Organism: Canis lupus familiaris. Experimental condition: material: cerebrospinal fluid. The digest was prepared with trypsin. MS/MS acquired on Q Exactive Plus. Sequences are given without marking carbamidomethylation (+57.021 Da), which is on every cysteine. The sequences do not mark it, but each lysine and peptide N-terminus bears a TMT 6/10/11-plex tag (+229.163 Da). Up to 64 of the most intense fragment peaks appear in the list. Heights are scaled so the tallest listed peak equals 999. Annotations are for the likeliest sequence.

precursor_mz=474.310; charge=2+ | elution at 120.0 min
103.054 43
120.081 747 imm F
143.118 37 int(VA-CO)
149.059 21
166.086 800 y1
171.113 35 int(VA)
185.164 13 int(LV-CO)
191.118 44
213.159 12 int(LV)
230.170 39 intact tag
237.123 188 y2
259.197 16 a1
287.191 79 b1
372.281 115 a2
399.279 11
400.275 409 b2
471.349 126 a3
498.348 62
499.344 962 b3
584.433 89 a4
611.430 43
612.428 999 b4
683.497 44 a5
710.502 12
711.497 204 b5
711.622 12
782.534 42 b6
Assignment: GLVLVAF
Confidence: 0.99
Other candidates: none found
Modified residues: only the fixed ones
Elemental formula: C44[13C]4H79N8[15N]O10
Bond coverage: 6 of 6
Protein match: Albumin (ALB, P49822)
Position in protein: 45-51
Organism: Canis lupus
Observed mass: 946.605 Da
Specificity: one end was not made by the enzyme
Order not shown by the fragments: none